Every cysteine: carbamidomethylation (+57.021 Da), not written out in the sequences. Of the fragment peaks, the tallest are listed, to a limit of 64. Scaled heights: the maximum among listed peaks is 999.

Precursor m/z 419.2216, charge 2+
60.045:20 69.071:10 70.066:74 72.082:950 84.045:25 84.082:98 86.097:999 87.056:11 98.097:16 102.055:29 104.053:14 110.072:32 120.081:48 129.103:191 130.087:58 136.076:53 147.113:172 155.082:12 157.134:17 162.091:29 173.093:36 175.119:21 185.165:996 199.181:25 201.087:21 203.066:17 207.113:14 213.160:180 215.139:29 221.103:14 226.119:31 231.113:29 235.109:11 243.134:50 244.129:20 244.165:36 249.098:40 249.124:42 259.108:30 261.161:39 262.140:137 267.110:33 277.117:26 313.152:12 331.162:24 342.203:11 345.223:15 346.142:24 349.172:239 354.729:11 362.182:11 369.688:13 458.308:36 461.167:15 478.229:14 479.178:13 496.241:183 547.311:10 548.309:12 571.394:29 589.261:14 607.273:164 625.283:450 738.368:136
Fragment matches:
y1 147.113
y2 262.140
y3 349.172
y4 496.241
y5 625.283
y6 738.368
y6++ 369.688
b2 213.160
b3 342.203
y1-H2O 129.103
y1-NH3 130.087
y2-H2O 244.129
y3-H2O 331.162
y4-H2O 478.229
y5-H2O 607.273
a2 185.165
int(SD) 203.066
int(FS-CO) 207.113
int(IE-CO) 215.139
int(FS) 235.109
int(IE) 243.134
int(EF-CO) 249.124
int(EF-H2O) 259.108
int(EF) 277.117
int(EFSD) 479.178
immonium S 60.045
immonium V 72.082
immonium E-H2O 84.045
immonium K-NH3 84.082
immonium L/I 86.097
immonium E 102.055
immonium F 120.081
Best hit: VIEFSDK 99%
Calculated monoisotopic mass: 836.4280 Da
Share of listed intensity explained: 87%
Bonds covered: 6 of 6
Protein match: Ferric uptake regulation protein (fur, A0A6L9JJE1)
Residues the ladder does not order: none

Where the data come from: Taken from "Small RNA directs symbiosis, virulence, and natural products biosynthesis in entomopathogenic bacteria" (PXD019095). Biological source: Photorhabdus laumondii. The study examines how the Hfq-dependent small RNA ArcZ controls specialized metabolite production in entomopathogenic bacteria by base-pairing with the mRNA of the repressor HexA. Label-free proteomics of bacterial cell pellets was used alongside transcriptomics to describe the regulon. The proteins were cleaved with trypsin. Measurements were performed with Q Exactive as the instrument.